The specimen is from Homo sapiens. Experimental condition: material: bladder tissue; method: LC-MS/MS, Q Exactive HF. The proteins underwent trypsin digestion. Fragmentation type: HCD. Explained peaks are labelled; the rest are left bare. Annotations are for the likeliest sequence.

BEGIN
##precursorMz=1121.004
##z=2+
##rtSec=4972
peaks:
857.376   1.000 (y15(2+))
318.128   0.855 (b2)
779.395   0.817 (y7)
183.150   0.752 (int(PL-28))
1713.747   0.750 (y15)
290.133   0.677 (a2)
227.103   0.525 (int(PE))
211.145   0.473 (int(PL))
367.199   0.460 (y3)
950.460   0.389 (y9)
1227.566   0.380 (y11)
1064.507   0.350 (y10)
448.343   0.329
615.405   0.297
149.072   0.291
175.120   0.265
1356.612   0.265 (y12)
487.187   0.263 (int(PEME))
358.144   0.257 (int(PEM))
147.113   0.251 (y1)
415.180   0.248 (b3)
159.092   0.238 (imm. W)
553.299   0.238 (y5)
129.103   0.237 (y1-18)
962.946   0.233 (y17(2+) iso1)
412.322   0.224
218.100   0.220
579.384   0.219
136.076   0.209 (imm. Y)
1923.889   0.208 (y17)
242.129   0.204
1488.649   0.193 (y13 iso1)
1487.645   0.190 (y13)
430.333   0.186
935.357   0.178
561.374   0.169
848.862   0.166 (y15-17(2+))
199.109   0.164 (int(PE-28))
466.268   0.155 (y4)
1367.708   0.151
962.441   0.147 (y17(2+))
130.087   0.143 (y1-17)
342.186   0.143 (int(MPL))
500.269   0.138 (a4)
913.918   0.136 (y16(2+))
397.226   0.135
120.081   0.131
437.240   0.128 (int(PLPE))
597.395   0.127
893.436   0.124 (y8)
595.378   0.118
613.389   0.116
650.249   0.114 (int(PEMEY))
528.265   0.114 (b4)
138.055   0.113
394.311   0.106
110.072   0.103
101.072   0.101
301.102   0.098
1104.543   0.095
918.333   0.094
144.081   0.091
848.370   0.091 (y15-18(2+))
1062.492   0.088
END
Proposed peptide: WMPLPEMEYNGNPESVGYK 99%
PTMs: none
Backbone bonds with an ion: 14 of 18
Organism: Homo sapiens
Neutral mass: 2239.993 Da
Order not fixed by the main ion series: W1-M2, P5-E6, P13-E14, G17-Y18